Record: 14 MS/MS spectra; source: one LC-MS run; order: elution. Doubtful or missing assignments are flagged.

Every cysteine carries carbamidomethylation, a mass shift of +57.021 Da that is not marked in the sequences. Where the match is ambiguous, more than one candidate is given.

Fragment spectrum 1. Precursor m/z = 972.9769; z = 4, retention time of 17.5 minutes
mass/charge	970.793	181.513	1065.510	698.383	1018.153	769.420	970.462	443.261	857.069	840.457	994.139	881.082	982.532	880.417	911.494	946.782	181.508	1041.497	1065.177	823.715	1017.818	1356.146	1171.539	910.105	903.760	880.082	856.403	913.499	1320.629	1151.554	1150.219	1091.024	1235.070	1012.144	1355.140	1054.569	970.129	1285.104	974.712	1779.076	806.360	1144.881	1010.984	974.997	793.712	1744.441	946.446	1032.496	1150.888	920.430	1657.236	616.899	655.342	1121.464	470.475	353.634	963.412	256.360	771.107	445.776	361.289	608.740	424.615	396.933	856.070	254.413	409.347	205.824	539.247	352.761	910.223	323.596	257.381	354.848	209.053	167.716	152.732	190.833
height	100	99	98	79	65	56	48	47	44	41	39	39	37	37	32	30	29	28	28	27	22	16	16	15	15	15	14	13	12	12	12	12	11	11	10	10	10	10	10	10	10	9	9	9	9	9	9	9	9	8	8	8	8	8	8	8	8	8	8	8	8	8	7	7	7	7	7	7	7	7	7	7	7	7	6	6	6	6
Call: RMPGTELNYSDHHAVQVTAACQVAAQAAAAAPSAPQAK (confidence 60%)
Precursor neutral mass: 3887.878 Da
Fragment annotation: y4 at 443.261, y7 at 698.383, y8 at 769.420, y9 at 840.457, b23(3+) at 856.070, b23(3+) isotope at 856.403, y10 at 911.494, y11 at 982.532

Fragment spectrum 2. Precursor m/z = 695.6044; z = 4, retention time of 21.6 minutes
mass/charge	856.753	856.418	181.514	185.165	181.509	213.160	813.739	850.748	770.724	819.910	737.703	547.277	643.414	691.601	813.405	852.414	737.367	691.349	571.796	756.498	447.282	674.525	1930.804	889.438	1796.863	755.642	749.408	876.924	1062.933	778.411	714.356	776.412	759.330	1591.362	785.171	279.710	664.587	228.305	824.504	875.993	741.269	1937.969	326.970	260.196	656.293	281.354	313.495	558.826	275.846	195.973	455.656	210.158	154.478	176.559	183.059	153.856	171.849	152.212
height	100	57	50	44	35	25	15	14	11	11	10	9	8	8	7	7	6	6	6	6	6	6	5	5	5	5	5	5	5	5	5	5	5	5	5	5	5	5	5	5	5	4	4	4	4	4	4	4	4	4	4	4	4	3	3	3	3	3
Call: LVEEVARTDQPTDDDMAHIGLAAAIK (confidence 90%)
Modifications: none; Chemical formula: C118H195N33O42S; Error: +1.0 ppm; Bonds covered: 9 of 25; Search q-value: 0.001; Protein: PAS domain-containing protein (CHLRE_10g429750v5, A0A2K3D9S2); Precursor neutral mass: 2778.388 Da
Fragment annotation: a2 at 185.165, b2 at 213.160, y2 at 260.196, y9(2+) at 447.282, y7 at 643.414, parent-NH3(4+) at 691.349, parent-NH3(4+) isotope at 691.601, y21(3+) at 737.367, y21(3+) isotope at 737.703, y8 at 756.498, y23(3+) at 813.405, y23(3+) isotope at 813.739, y16(2+) at 819.910, y24(3+) at 856.418, y24(3+) isotope at 856.753, y25(3+) at 889.438

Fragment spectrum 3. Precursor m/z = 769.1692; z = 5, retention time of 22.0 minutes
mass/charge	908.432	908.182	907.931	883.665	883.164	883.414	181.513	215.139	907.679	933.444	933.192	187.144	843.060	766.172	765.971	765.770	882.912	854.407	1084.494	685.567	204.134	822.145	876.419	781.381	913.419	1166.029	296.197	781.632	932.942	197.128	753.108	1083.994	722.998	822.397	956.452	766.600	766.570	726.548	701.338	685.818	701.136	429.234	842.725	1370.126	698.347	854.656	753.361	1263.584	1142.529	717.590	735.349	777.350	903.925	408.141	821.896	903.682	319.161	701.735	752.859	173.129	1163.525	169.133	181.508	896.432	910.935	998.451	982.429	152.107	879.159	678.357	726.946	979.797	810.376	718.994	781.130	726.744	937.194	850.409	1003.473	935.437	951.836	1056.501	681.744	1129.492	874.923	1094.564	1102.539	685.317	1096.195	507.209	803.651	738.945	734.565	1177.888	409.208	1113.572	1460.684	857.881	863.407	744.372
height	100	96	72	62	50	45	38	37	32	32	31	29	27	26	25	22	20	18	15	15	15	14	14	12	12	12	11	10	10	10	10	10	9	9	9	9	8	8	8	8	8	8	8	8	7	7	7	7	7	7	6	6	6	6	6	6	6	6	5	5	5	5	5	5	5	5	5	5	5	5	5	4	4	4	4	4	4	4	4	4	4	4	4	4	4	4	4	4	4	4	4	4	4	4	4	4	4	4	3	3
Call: LTVDEYLAAKPDPVYPFSRPVCGHMNADHLEDGK (confidence 90%)
Modifications: only the fixed ones; Chemical formula: C170H257N45O53S2; Error: -3.7 ppm; Bonds covered: 14 of 33; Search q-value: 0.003; Protein: DUF2470 domain-containing protein (CHLRE_02g098250v5, A8I247); Precursor neutral mass: 3840.810 Da
Fragment annotation: a2 at 187.144, b2-H2O at 197.128, y2 at 204.134, b2 at 215.139, b3-H2O at 296.197, y3 at 319.161, b4 at 429.234, y6 at 698.347, y19(3+) at 722.998, parent-NH3(5+) at 765.770, parent-NH3(5+) isotope at 765.971, parent-NH3(5+) 2nd isotope at 766.172, y20(3+) at 777.350, y21(3+) at 810.376, y22(3+) at 842.725, y24(3+) at 913.419, y26(3+) at 979.797, y9 at 998.451, y27(3+) at 1003.473, y19(2+) at 1083.994, y19(2+) isotope at 1084.494, y10 at 1129.492, y22(2+) at 1263.584, y26-NH3(2+) at 1460.684

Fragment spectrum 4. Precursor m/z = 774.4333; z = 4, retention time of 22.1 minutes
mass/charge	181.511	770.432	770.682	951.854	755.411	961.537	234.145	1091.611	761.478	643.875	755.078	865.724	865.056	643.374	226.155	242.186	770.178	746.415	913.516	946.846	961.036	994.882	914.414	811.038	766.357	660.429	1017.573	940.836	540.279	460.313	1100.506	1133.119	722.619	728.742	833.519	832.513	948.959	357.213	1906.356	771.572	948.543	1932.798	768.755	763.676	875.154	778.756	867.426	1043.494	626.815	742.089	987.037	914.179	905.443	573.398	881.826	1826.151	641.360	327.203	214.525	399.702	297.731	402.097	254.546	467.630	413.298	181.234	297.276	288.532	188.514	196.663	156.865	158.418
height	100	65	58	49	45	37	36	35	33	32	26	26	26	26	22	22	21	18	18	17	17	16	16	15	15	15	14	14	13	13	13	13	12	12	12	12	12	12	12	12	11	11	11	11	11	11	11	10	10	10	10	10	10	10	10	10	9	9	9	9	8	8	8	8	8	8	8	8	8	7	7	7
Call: IKDVMTPKPITVRPETNLNDATSILISK (confidence 90%)
Modifications: none; Chemical formula: C136H236N36O43S; Error: -2.2 ppm; Bonds covered: 11 of 27; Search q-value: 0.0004; Protein: CBS domain-containing protein (CHLRE_09g405800v5, A8J820); Precursor neutral mass: 3093.704 Da
Fragment annotation: y2 at 234.145, b2 at 242.186, int TPK at 327.203, b3 at 357.213, y4 at 460.313, y5 at 573.398, y6 at 660.429, b20(3+) at 755.078, b20(3+) isotope at 755.411, y7 at 761.478, parent-NH3(4+) at 770.178, parent-NH3(4+) isotope at 770.432, parent-NH3(4+) 2nd isotope at 770.682, b21(3+) at 778.756, y8 at 832.513, y8 isotope at 833.519, b8 at 913.516, y26(3+) at 951.854, b17(2+) at 961.036, b17(2+) isotope at 961.537, b18(2+) at 1017.573, y20(2+) at 1091.611

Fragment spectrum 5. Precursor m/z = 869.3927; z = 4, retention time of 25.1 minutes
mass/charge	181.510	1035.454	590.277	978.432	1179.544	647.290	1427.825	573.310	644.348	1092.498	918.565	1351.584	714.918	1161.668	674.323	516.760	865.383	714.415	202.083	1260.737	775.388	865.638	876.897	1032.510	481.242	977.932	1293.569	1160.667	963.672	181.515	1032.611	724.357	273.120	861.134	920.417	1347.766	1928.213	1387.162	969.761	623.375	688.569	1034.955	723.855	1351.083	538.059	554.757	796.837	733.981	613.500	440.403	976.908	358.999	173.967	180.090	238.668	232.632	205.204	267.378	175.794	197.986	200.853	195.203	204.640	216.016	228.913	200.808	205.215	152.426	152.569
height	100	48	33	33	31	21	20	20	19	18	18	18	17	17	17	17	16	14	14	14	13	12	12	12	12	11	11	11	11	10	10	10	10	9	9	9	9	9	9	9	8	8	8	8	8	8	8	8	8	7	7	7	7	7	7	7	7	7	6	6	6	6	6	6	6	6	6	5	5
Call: SNAAGEHPDVVTDINDSPEAHAEVDEMAQAQAR (confidence 90%)
Modifications: none; Chemical formula: C141H220N44O57S; Error: +0.8 ppm; Bonds covered: 11 of 32; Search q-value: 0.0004; Protein: Uncharacterized protein (CHLRE_10g450450v5, A0A2K3DB52); Precursor neutral mass: 3473.542 Da
Fragment annotation: b2 at 202.083, b3 at 273.120, y5 at 573.310, y6 at 644.348, b13(2+) at 647.290, y7 at 775.388, y16(2+) at 876.897, y17(2+) at 920.417, y18(2+) at 977.932, b10 at 978.432, y19(2+) at 1034.955, b13 at 1293.569

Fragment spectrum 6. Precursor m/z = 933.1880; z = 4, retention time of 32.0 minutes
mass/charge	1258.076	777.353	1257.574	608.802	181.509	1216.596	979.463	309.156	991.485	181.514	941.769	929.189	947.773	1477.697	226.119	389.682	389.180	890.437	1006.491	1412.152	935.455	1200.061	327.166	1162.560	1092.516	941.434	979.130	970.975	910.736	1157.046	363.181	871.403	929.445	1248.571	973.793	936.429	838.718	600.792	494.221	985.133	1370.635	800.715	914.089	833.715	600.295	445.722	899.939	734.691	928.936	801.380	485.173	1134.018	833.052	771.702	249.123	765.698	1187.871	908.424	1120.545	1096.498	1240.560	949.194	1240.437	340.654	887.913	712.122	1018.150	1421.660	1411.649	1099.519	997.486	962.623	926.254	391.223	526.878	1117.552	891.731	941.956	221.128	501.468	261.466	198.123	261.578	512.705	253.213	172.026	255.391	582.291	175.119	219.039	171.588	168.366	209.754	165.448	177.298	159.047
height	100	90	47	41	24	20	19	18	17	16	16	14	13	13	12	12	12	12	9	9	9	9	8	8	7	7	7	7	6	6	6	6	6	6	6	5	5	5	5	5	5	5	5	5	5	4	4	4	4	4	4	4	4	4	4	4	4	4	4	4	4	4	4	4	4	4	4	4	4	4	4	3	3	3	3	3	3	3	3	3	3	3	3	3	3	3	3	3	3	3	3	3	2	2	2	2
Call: FTGPNSRPAFSPPASHFAAAGDQSDPQTLPWMGMR (confidence 90%)
Modifications: none; Chemical formula: C165H241N47O49S2; Error: -0.6 ppm; Bonds covered: 16 of 34; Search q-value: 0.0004; Protein: Right handed beta helix domain-containing protein (CHLRE_09g401050v5, A0A2K3DCU8); Precursor neutral mass: 3728.723 Da
Fragment annotation: y1 at 175.119, int PQ-CO at 198.123, a2 at 221.128, int PQ at 226.119, b2 at 249.123, int PQT-H2O at 309.156, int PQT at 327.166, y5(2+) at 340.654, y3 at 363.181, y6(2+) at 389.180, y7(2+) at 445.722, y4 at 494.221, b17(3+) at 600.295, y10(2+) at 608.802, y6 at 777.353, b25(3+) at 838.718, y7 at 890.437, b17(2+) at 899.939, parent-NH3(4+) at 928.936, parent-NH3(4+) isotope at 929.189, parent-NH3(4+) 2nd isotope at 929.445, b18(2+) at 935.455, b19(2+) at 970.975, b29(3+) at 985.133, y8 at 991.485, b20-H2O(2+) at 997.486, b20(2+) at 1006.491, b22(2+) at 1092.516, b11 at 1162.560, b24(2+) at 1200.061, y10 at 1216.596, b25-H2O(2+) at 1248.571, b25(2+) at 1257.574, b25(2+) isotope at 1258.076, b28-H2O(2+) at 1411.649, b28-NH3(2+) at 1412.152

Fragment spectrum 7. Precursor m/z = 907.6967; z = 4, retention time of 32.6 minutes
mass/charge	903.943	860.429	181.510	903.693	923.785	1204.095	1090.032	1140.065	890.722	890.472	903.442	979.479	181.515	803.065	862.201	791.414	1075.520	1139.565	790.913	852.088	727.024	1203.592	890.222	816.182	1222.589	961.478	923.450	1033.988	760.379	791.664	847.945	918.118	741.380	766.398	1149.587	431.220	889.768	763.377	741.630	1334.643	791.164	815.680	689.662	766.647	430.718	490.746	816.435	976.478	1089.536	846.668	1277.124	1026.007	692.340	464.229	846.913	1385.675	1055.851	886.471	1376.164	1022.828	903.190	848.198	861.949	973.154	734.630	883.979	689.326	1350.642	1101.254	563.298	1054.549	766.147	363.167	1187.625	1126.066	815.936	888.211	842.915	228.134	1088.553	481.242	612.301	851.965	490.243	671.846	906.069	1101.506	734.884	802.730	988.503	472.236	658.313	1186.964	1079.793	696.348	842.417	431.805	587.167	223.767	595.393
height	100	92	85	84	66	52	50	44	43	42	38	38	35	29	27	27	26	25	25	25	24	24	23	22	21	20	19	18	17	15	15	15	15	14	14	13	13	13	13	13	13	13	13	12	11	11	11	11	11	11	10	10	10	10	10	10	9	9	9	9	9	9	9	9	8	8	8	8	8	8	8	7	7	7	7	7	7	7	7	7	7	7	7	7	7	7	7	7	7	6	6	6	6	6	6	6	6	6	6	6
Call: LDPSRVHMWTDGGRPTGMALVQFNTPAEVSMAR (confidence 90%)
Modifications: none; Chemical formula: C156H247N47O47S3; Error: +0.9 ppm; Bonds covered: 14 of 32; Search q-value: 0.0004; Protein: RRM domain-containing protein (CHLRE_17g741850v5, A8JE98); Precursor neutral mass: 3626.758 Da
Fragment annotation: int FNT at 363.167, y8(2+) at 430.718, y4 at 464.229, y9-H2O(2+) at 472.236, y9(2+) at 481.242, y5 at 563.298, b10(2+) at 612.301, b19(3+) at 689.326, b19(3+) isotope at 689.662, y6 at 692.340, b20(3+) at 727.024, y7 at 763.377, b22(3+) at 802.730, y8-H2O at 842.417, y8 at 860.429, b24(3+) at 889.768, parent-H2O(4+) at 903.190, parent-NH3(4+) at 903.442, parent-NH3(4+) isotope at 903.693, b16(2+) at 903.943, b25(3+) at 923.450, y9 at 961.478, b27(3+) at 979.479, y10 at 1075.520, y20(2+) at 1088.553, b20(2+) at 1090.032, b21(2+) at 1139.565, b21(2+) isotope at 1140.065, b22(2+) at 1203.592, b22(2+) isotope at 1204.095, y11 at 1222.589, b23(2+) at 1277.124, y12 at 1350.642, b25-NH3(2+) at 1376.164

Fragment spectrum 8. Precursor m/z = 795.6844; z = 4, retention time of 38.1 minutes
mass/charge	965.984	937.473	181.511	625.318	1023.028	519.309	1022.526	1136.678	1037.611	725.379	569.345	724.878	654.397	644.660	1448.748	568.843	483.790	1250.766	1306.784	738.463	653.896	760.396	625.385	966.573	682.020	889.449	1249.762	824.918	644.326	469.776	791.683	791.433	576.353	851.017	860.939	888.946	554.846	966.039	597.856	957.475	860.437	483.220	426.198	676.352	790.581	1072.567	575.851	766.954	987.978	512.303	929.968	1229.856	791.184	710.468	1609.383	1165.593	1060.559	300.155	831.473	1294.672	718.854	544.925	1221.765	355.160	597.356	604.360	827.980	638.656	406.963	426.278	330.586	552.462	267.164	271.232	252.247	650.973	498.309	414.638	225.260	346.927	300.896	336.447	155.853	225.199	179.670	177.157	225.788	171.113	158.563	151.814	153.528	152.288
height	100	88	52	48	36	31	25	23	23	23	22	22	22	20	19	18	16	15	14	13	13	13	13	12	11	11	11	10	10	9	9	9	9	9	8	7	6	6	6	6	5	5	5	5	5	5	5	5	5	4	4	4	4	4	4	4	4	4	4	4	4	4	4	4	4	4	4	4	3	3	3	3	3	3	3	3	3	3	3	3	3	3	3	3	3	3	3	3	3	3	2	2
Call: LRVGGVGVLDAVLGPGAEAPGPHTEETALLQR (confidence 90%)
Modifications: none; Chemical formula: C139H231N41O44; Error: -0.4 ppm; Bonds covered: 15 of 31; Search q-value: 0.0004; Protein: Pan3 C-terminal knob domain-containing protein (CHLRE_10g465850v5, A0A2K3DC93); Precursor neutral mass: 3178.708 Da
Fragment annotation: int AV at 171.113, int LDA at 300.155, int PGAE at 355.160, int PGAEA at 426.198, b4 at 426.278, b10(2+) at 483.790, b11(2+) at 519.309, b12(2+) at 568.843, b12(2+) isotope at 569.345, y18(3+) at 625.318, b13(2+) at 625.385, y19(3+) at 644.326, y19(3+) isotope at 644.660, b14(2+) at 653.896, y12(2+) at 676.352, y20(3+) at 682.020, a8 at 710.468, y13(2+) at 724.878, y13(2+) isotope at 725.379, b8 at 738.463, y14(2+) at 760.396, parent-H2O(4+) at 791.184, parent-NH3(4+) at 791.433, parent-NH3(4+) isotope at 791.683, y15(2+) at 824.918, y16(2+) at 860.437, y16(2+) isotope at 860.939, y17(2+) at 888.946, y17(2+) isotope at 889.449, y18(2+) at 937.473, y19-NH3(2+) at 957.475, y19(2+) at 965.984, b10 at 966.573, y20(2+) at 1022.526, y20(2+) isotope at 1023.028, b11 at 1037.611, y9 at 1060.559, b12 at 1136.678, a13 at 1221.765, b13 at 1249.762, b13 isotope at 1250.766, y11 at 1294.672, b14 at 1306.784, y13 at 1448.748

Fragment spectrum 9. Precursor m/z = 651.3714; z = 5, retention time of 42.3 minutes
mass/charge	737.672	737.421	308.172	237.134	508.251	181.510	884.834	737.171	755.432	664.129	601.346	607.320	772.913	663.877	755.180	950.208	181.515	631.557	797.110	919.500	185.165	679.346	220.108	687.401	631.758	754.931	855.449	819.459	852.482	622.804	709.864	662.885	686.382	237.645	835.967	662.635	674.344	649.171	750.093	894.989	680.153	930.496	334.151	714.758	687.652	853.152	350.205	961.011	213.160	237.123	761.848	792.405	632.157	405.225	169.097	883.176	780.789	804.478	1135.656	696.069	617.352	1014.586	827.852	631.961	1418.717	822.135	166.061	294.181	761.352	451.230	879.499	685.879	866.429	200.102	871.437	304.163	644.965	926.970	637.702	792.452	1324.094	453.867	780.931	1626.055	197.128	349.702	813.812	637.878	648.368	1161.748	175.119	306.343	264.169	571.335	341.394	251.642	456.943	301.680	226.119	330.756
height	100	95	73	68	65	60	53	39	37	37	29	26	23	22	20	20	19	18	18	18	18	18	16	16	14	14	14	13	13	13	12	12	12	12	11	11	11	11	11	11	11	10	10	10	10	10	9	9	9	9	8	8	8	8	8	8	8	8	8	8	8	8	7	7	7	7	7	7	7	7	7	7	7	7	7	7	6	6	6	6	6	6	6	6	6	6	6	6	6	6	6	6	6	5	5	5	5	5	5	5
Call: VHAPPVPVADELKGFLVLHSVKGAALVGFER (confidence 99%)
Modifications: none; Chemical formula: C152H242N40O39; Error: +0.7 ppm; Bonds covered: 19 of 30; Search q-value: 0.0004; Protein: Ysc84 actin-binding domain-containing protein (CHLRE_12g541600v5, A8IYW5); Precursor neutral mass: 3251.821 Da
Fragment annotation: y1 at 175.119, int GAA at 200.102, y3(2+) at 226.119, b2 at 237.134, b5(2+) at 251.642, int PPV at 294.181, y2 at 304.163, b3 at 308.172, b7(2+) at 349.702, b4 at 405.225, y3 at 451.230, y4 at 508.251, b6 at 601.346, y5 at 607.320, y12(2+) at 617.352, y30(5+) at 631.557, y30(5+) isotope at 631.758, y30(5+) 2nd isotope at 631.961, y30(5+) 3rd isotope at 632.157, y13(2+) at 685.879, y23(3+) at 819.459, b16(2+) at 835.967, y24(3+) at 852.482, y25(3+) at 884.834, y9 at 919.500, y27(3+) at 950.208, y19(2+) at 1014.586, y21(2+) at 1135.656

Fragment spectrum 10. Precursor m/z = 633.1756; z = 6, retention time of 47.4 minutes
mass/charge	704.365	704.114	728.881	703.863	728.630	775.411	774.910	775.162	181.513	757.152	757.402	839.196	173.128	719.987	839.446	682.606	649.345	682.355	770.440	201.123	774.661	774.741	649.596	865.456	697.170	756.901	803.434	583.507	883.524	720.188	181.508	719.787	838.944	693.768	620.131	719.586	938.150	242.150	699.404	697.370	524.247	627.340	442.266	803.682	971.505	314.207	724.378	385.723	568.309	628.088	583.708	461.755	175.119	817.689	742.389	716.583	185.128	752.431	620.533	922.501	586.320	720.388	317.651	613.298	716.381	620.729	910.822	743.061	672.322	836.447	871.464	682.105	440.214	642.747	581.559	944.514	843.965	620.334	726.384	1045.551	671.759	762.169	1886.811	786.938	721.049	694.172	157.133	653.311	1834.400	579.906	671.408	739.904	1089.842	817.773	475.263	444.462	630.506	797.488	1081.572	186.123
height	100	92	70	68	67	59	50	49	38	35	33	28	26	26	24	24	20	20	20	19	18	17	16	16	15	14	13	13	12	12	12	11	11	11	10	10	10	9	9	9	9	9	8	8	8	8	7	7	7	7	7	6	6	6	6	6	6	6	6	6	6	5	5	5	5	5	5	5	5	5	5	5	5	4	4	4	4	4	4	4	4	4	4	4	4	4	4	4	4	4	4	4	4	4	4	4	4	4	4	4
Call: SLLQSGLALVSMSGKPPGHRLDPARDFVLVQSFDR (confidence 90%)
Modifications: none; Chemical formula: C168H273N49O49S; Error: +0.1 ppm; Bonds covered: 15 of 34; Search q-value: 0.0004; Protein: Uncharacterized protein (CHLRE_02g078912v5, A0A2K3E0F7); Precursor neutral mass: 3793.010 Da
Fragment annotation: a2 at 173.128, y1 at 175.119, b2 at 201.123, b3 at 314.207, y5-H2O(2+) at 317.651, b4 at 442.266, y4 at 524.247, b6-H2O at 568.309, b6 at 586.320, a7 at 671.408, y11-H2O(2+) at 682.355, b7 at 699.404, y19(3+) at 742.389, b8-H2O at 752.431, b8 at 770.440, y20(3+) at 774.741, y13(2+) at 775.411, y22(3+) at 836.447, y23(3+) at 865.456, b9 at 883.524, y25(3+) at 938.150

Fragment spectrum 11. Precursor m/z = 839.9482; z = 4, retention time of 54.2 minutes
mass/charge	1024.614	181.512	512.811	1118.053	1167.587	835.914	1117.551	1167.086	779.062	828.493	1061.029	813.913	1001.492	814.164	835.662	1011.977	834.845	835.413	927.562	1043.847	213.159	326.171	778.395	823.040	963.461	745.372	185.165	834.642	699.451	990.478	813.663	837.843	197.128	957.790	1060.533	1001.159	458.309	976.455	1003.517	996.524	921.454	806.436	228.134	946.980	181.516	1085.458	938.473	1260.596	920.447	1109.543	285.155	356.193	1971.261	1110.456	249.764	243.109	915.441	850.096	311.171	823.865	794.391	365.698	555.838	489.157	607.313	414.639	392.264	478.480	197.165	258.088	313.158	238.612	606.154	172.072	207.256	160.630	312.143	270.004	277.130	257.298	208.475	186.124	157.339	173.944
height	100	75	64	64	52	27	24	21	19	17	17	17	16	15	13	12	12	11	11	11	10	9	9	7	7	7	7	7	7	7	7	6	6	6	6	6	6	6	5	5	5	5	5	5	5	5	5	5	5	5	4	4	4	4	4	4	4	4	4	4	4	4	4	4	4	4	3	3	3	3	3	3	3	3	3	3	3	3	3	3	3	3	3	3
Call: LVAATSWSQHFHTLGPSALDNVPVEIQAVLR (confidence 90%)
Modifications: none; Chemical formula: C152H238N42O44; Error: -1.2 ppm; Bonds covered: 8 of 30; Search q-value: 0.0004; Protein: Bromo domain-containing protein (CHLRE_17g711100v5, A0A2K3CPN3); Precursor neutral mass: 3355.764 Da
Fragment annotation: a2 at 185.165, b2 at 213.159, int NVP at 311.171, int PVE at 326.171, y4 at 458.309, y9(2+) at 512.811, y6 at 699.451, b21(3+) at 745.372, b22(3+) at 778.395, y7 at 828.493, y8 at 927.562, y9 at 1024.614, b20(2+) at 1060.533, b21(2+) at 1117.551, b22(2+) at 1167.086, b22(2+) isotope at 1167.587

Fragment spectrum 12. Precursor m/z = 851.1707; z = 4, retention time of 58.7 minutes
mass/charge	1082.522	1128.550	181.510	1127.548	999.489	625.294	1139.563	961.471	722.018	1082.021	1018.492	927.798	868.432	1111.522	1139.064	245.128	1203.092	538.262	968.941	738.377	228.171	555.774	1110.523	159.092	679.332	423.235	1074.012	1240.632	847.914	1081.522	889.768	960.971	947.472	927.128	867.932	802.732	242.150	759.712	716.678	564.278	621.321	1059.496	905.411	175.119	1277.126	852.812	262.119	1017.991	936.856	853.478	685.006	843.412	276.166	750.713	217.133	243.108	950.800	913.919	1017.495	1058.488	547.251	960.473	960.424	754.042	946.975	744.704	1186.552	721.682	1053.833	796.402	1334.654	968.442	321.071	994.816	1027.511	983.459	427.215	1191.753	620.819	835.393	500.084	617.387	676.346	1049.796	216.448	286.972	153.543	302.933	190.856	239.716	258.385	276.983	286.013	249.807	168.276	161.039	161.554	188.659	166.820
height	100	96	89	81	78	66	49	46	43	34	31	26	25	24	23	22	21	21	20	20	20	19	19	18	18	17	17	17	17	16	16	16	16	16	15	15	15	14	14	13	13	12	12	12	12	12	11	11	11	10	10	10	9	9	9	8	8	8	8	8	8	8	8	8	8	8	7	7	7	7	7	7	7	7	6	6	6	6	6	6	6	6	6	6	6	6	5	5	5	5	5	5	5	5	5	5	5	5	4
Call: VKPFICTMPMRLDSGWNQIQFNLSDFTR (confidence 90%)
Modifications: only the fixed ones; Chemical formula: C152H233N41O42S3; Error: +0.5 ppm; Bonds covered: 12 of 27; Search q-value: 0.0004; Protein: Cilia- and flagella-associated protein 20 (CFAP20, A8IU92); Precursor neutral mass: 3400.654 Da
Fragment annotation: immonium W at 159.092, y1 at 175.119, b2 at 228.171, y2 at 276.166, y3 at 423.235, y4 at 538.262, y9(2+) at 564.278, y10(2+) at 620.819, y5 at 625.294, y6 at 738.377, y7-NH3 at 835.393, b16(2+) at 960.473, b16(2+) isotope at 960.971, y8 at 999.489, b17(2+) at 1017.495, b17(2+) isotope at 1017.991, b18(2+) at 1081.522, b18(2+) isotope at 1082.021, y9-NH3 at 1110.523, y9-NH3 isotope at 1111.522, y9 at 1127.548, y9 isotope at 1128.550, y10 at 1240.632

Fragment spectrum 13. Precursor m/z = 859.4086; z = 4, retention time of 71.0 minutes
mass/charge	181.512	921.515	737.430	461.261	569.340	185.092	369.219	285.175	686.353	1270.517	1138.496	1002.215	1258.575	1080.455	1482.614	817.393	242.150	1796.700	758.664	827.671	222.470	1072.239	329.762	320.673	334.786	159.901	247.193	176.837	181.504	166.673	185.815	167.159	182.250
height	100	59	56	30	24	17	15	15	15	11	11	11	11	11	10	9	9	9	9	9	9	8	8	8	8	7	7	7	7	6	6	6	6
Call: AAAMDLLMWSDADGCWHDLLLQPSPAPPSLR (confidence 60%)
Precursor neutral mass: 3433.605 Da
Fragment annotation: int PS at 185.092, int LQ at 242.150, y5(2+) at 285.175, y7(2+) at 369.219, y9(2+) at 461.261, y5 at 569.340, b7 at 686.353, y7 at 737.430, b8 at 817.393, y9 at 921.515, b19(2+) at 1080.455

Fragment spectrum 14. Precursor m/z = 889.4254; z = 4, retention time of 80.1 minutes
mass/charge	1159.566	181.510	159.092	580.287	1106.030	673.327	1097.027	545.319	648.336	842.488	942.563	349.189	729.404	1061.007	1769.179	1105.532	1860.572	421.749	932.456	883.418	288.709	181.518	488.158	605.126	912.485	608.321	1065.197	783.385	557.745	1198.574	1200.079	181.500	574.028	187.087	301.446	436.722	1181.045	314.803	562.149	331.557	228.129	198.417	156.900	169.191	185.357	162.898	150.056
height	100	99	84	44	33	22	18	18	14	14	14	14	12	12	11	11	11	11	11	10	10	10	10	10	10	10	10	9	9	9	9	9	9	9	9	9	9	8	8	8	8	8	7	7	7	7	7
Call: LRQFPSLVNCCTIDWFTAWPDDALEAVAMK (confidence 90%)
Modifications: only the fixed ones; Chemical formula: C160H240N40O46S3; Error: -3.0 ppm; Bonds covered: 8 of 29; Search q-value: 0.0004; Protein: AAA+ ATPase domain-containing protein (CHLRE_02g107050v5, A0A2K3E2P7); Precursor neutral mass: 3553.672 Da
Fragment annotation: immonium W at 159.092, y3 at 349.189, b7(2+) at 421.749, b4 at 545.319, y11(2+) at 580.287, b10(2+) at 608.321, y6 at 648.336, y12(2+) at 673.327, b6 at 729.404, b7 at 842.488, b17-H2O(2+) at 1061.007, b18-NH3(2+) at 1097.027, b18(2+) at 1105.532, y11 at 1159.566, b19(2+) at 1198.574

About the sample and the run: The sample was sourced from Chlamydomonas reinhardtii. Deciliated cilia cross-linked in situ with 1 mM DSSO, acetone precipitated, reduced, alkylated, digested with trypsin/LysC, C18 desalted, fractionated by Superdex 30 size exclusion chromatography; Orbitrap Eclipse LC-MS with FAIMS at several compensation voltages. The protease here was trypsin. Analysis was carried out on Orbitrap Eclipse.